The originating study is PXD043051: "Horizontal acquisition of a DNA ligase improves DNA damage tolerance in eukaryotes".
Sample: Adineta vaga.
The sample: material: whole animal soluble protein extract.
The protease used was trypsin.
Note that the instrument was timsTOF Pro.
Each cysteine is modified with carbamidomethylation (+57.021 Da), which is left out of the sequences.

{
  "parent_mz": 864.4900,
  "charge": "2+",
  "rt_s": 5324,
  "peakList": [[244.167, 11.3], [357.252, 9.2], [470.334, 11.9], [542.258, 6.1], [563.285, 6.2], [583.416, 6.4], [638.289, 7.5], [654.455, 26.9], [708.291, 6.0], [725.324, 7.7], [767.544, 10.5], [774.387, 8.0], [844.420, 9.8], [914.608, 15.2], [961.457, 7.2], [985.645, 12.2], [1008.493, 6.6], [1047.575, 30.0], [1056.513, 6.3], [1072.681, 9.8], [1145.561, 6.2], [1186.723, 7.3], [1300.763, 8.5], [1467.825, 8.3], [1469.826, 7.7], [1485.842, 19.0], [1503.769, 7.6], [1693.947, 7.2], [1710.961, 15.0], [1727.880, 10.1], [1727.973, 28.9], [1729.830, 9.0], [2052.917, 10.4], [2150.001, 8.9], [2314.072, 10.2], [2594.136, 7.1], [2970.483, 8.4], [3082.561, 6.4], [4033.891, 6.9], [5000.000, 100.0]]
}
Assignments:
- y2 +PK, 244.167
- y3 +L, 357.252
- y4 +L, 470.334
- y5 +L, 583.416
- y6 +A, 654.455
- y7 +I, 767.544
- y8 +F, 914.608
- y9 +A, 985.645
- y10 +S, 1072.681
- y11 +N, 1186.723
- y12 +N, 1300.763
- y14 +GQ, 1485.842
- b5, 542.258
- b11, 1145.561
- y14-H2O, 1467.825
- b6-H2O, 638.289
- b7-H2O, 725.324
- b10-H2O, 1056.513
- parent, 1727.973
Peptide: ELGQNNSAFIALLLPK
Conf.: 0.50
Runners-up: ELGQNNSAFIALILPK (0.50)
Observed mass: 1726.965 Da